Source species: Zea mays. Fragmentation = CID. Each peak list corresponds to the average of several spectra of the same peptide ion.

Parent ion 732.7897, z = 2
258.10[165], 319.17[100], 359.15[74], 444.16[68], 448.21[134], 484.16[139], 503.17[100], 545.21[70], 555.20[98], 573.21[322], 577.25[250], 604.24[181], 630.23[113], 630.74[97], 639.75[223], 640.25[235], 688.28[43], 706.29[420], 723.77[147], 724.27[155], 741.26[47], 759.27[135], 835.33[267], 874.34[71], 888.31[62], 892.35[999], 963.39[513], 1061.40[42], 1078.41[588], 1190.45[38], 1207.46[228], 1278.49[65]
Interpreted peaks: 319.17 y3 +SGR, 448.21 y4 +E, 577.25 y5 +E, 706.29 y6 +E, 835.33 y7 +E, 892.35 y8 +G, 963.39 y9 +A, 1078.41 y10 +D, 1207.46 y11 +E, 604.24 y11²⁺, 1278.49 y12 +A, 639.75 y12²⁺, 258.10 b3 +DAA, 573.21 b6 +EDA, 630.23 b7 +G, 759.27 b8 +E, 888.31 b9 +E, 688.28 y6-H2O, 874.34 y8-H2O, 630.74 y12-H2O²⁺, 484.16 b5-H2O, 555.20 b6-H2O, 741.26 b8-H2O, 545.21 a6, 723.77 precursor-H2O²⁺, 640.25 y12²⁺ M+1, 724.27 precursor-H2O²⁺ M+1
Possible peptides:
1. DAAEDAGEEEESGR | 0.99
Modified residues: none; Molecular formula: C55H85N17O30; Monoisotopic mass: 1463.5648 Da; Bond coverage: 10 of 13; Residues the ladder does not order: D1-A2, S12-R14